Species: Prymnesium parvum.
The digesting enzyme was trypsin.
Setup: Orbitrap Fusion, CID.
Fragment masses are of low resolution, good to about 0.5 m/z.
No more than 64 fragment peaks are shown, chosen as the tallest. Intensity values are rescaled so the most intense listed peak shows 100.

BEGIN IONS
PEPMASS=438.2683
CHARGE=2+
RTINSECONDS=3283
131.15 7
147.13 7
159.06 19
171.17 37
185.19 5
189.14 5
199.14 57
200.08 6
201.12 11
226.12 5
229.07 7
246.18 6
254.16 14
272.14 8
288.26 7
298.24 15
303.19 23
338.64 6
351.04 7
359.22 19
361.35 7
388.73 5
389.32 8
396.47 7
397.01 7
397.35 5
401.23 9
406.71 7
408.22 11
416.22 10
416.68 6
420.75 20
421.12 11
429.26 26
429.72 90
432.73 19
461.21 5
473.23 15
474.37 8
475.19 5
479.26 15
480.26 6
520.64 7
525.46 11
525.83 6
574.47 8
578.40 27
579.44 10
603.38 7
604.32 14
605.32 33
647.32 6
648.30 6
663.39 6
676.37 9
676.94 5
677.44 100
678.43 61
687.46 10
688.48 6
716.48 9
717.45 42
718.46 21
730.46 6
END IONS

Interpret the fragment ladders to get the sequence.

A neutral mass of 874.522 Da follows from the precursor at m/z 438.2683 with charge 2+.

y series, read from the C-terminus, starting from water plus a proton (19.018):
y1 147.13: +128.11 = K/Q
y3 408.22: +261.09 = maybe C(+57.02) + T, or F + N, or M(+15.99) + N; order not shown
y4 479.26: +71.04 = A
y5 578.40: +99.14 = V
y6 677.44: +99.04 = V
End of the y ladder to MH+: 198.09 = maybe P + T, or V + V; order not shown

From the N-terminus, the b series, with one proton (1.007) as its origin:
b2 199.14: +198.13 = maybe P + T, or V + V; order not shown
b3 298.24: +99.10 = V

Sequence with mass gaps: [gap 198.13]VVA[gap 261.09](K/Q).

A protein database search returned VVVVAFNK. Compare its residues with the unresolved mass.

VV accounts for the 198.13 gap (calc. 198.137).
FN accounts for the 261.09 gap (calc. 261.111).
Peptide mass: 874.528 Da (calculated).

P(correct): 99%
Explained peaks:
* 147.13 = y_1
* 408.22 = y_3
* 479.26 = y_4
* 578.40 = y_5
* 677.44 = y_6
* 388.73 = y_7 2+
* 199.14 = b_2
* 298.24 = b_3
* 171.17 = a_2
* 429.72 = precursor-H2O 2+
* 480.26 = y_4 M+1
* 579.44 = y_5 M+1